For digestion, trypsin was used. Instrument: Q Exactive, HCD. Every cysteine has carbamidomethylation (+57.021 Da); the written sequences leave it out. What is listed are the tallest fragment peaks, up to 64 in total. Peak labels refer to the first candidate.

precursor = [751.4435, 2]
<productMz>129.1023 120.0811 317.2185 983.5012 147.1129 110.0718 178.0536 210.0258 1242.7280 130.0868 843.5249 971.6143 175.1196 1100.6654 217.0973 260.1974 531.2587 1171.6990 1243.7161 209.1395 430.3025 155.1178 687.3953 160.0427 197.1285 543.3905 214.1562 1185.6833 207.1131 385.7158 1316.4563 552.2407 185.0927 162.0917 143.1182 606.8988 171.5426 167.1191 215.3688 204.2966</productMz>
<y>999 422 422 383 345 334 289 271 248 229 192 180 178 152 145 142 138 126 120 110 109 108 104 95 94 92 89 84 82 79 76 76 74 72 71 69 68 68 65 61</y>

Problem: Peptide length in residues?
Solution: 14 residues.

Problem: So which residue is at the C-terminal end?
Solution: K (lysine).

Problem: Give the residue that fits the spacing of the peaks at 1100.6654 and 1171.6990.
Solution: The gap comes to 71.0336. The residue that fits is alanine (A), residue mass 71.0371.

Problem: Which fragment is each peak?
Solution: 147.1129 y1 | 260.1974 y2 | 317.2185 y3 | 430.3025 y4 | 543.3905 y5 | 843.5249 y8 | 971.6143 y9 | 1100.6654 y10 | 1171.6990 y11 | 1242.7280 y12 | 687.3953 y13 2+ | 531.2587 b5 | 129.1023 y1-H2O | 130.0868 y1-NH3

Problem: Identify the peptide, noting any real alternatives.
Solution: KMAAEKNVSLIGIK (confidence 99%)

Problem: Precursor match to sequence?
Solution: The mass error is +1.8 ppm, as the calculated m/z is 751.4422.

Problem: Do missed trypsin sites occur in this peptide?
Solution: 2 found, after K1 and K6.

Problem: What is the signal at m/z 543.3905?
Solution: The identity of the m/z 543.3905 peak is y5: the last 5 residues (LIGIK), charge 1+.

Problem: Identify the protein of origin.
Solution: Dihydrolipoamide acetyltransferase component of pyruvate dehydrogenase complex (LtaPh_3627200, A0A640KUM4, Leishmania tarentolae), residues 156 to 169.